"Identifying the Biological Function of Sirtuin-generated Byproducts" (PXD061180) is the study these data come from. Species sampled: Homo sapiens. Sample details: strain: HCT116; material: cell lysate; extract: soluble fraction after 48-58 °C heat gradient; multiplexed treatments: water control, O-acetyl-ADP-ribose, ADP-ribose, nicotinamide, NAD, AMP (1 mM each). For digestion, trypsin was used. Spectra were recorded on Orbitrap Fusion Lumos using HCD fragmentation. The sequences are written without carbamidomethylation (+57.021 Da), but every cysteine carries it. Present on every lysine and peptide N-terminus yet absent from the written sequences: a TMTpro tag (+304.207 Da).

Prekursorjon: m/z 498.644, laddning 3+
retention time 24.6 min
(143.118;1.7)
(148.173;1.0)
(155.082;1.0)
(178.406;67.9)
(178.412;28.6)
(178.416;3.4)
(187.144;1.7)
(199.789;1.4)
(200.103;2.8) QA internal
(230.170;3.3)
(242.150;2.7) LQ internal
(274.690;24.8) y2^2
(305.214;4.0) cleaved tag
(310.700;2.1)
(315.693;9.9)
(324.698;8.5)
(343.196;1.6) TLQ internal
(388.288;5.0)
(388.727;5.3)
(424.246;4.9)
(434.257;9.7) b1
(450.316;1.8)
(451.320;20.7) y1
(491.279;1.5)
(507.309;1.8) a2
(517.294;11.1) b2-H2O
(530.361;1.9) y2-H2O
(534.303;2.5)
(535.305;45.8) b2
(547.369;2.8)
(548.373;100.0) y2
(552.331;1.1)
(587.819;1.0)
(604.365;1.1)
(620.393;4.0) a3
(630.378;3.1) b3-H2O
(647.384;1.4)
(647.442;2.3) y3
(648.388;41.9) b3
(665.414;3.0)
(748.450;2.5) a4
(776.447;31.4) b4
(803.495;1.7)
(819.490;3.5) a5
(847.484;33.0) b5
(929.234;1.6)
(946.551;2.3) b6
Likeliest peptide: ETLQAVPK
Reliability: 99%
Modified residues: only the fixed ones
Chemical formula: C55[13C]14H118N12[15N]4O19
Theoretical neutral mass: 1492.9110 Da
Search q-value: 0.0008
Protein: DNA-directed RNA polymerase, mitochondrial (POLRMT, O00411)
Location: 1206-1213
Protein's organism: Homo sapiens
Observed mass: 1492.910 Da